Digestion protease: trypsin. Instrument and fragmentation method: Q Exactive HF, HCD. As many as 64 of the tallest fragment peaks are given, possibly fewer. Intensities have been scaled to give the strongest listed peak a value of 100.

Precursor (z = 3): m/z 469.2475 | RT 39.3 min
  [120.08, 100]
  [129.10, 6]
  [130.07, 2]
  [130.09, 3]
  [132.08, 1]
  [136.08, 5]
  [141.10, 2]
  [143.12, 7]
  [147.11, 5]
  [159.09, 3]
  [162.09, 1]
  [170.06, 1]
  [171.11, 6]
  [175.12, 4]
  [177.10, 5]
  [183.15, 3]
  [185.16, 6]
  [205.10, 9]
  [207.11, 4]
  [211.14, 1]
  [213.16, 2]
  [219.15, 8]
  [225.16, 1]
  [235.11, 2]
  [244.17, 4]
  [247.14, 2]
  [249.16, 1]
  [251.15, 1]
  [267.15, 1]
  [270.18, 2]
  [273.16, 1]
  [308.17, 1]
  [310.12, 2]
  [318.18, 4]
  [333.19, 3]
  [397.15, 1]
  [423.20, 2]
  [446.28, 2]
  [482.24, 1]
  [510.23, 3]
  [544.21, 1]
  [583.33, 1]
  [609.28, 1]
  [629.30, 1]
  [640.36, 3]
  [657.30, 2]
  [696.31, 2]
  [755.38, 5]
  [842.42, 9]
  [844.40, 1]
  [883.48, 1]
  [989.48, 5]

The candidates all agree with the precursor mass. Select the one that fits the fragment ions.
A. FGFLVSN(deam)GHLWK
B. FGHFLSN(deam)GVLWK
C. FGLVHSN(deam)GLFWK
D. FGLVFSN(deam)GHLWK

Pick D, FGLVFSN(deam)GHLWK. Tally of matched b and y ions: 8 for A, 4 for B, 5 for C and 10 for D.

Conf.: very strong, 99%
Assignments:
| m/z | ion |
|---|---|
| 120.08 | immonium F |
| 129.10 | y1-H2O |
| 130.09 | y1-NH3 |
| 143.12 | GL-CO internal |
| 147.11 | y1 |
| 159.09 | immonium W |
| 171.11 | GL internal |
| 177.10 | a2 |
| 185.16 | LV-CO internal |
| 205.10 | b2 |
| 207.11 | FS-CO internal |
| 213.16 | LV internal |
| 219.15 | VF-CO internal |
| 235.11 | FS internal |
| 247.14 | VF internal |
| 251.15 | HL internal |
| 270.18 | GLV internal |
| 308.17 | GHL internal |
| 310.12 | N(deam)GH internal |
| 318.18 | b3 |
| 333.19 | y2 |
| 397.15 | SN(deam)GH internal |
| 423.20 | N(deam)GHL internal |
| 446.28 | y3 |
| 583.33 | y4 |
| 640.36 | y5 |
| 755.38 | y6 |
| 842.42 | y7 |
| 989.48 | y8 |